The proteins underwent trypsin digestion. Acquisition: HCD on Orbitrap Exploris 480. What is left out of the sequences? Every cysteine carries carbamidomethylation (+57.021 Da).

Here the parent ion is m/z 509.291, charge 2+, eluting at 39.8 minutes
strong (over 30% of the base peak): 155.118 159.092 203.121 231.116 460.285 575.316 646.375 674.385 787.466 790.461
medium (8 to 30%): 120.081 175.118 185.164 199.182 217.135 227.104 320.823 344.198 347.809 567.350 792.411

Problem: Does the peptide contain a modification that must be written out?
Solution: Modifications to report: none.

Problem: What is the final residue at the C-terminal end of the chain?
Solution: That is arginine (R).

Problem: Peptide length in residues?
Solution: The peptide has 9 residues.

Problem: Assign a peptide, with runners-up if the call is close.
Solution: VMLVDALTR (near certain, 99%)

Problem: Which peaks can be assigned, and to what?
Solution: 175.118 y1+, 203.121 a2+, 231.116 b2+, 344.198 b3+, 460.285 y4+, 575.316 y5+, 674.385 y6+, 787.466 y7+

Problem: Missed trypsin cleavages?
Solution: No missed sites.

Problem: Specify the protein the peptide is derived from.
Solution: Penicillin-binding protein 1B (mrcB, P02919, Escherichia coli), residues 563 to 571.

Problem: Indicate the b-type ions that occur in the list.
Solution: b2 and b3.

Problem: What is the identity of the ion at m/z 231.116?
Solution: At m/z 231.116: b2+, corresponding to the first 2 residues (VM), charge 1+.